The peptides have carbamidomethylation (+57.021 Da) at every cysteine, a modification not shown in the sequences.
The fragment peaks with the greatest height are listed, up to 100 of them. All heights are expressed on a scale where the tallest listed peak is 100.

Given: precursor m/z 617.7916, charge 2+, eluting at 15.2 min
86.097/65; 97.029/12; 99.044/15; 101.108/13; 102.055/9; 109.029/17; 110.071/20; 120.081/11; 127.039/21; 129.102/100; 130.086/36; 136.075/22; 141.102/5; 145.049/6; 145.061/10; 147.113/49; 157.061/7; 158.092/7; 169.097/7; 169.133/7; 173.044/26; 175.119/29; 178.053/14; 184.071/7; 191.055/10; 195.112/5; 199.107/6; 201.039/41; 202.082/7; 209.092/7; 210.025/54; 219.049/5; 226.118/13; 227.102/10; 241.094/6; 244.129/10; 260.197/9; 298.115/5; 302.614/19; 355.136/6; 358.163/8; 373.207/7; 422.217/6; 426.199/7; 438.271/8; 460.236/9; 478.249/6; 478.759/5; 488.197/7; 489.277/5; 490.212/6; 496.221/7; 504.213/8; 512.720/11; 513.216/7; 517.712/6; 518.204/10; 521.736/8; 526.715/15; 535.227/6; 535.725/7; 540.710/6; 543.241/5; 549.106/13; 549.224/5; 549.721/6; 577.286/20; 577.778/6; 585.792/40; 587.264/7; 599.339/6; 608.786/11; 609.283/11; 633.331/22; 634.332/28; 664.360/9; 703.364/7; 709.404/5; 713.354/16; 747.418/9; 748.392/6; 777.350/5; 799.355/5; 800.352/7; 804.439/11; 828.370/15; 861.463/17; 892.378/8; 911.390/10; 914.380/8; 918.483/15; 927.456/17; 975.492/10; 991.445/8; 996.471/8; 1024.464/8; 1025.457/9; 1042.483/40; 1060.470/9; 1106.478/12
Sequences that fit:
* KDVDNAYM(ox)IK, carrying a sodium ion in place of a proton (+21.982 Da) at an undetermined site - 90%
Source protein: Keratin, type II cytoskeletal 2 epidermal (KRT2, P35908)
Annotated peaks: y1 = 147.113 | y2 = 260.197 | y7 = 892.378 | y8 = 991.445 | y8++ = 496.221 | y9 = 1106.478 | b2 = 244.129 | b8++ = 488.197 | y1-H2O = 129.102 | y1-NH3 = 130.086 | y8-CH4SO = 927.456 | y9-CH4SO = 1042.483 | b2-H2O = 226.118 | b2-NH3 = 227.102 | b8-CH4SO = 911.390 | b9-CH4SO = 1024.464 | b9-H2O++ = 535.725 | a1 = 101.108 | precursor-CH4SO++ = 585.792 | precursor-H2O++ = 608.786 | precursor-NH3++ = 609.283 | immonium L/I = 86.097 | immonium Y = 136.075

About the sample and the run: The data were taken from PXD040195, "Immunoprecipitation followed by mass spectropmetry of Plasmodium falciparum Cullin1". The sample comes from Plasmodium falciparum 3D7. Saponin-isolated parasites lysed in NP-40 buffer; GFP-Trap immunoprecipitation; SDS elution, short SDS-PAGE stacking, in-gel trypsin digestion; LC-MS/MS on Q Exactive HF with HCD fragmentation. The sample: material: parasite lysate (asexual erythrocytic stages); genotype: PfCullin-1 GFP knock-in; treatment: GFP-Trap immunoprecipitation; time: asynchronous culture; medium: RPMI 1640-albumax with human erythrocytes; extract: GFP-Trap eluate, in-gel tryptic digest. The proteins had been digested by trypsin. Fragment spectra were generated by HCD and measured on Q Exactive HF.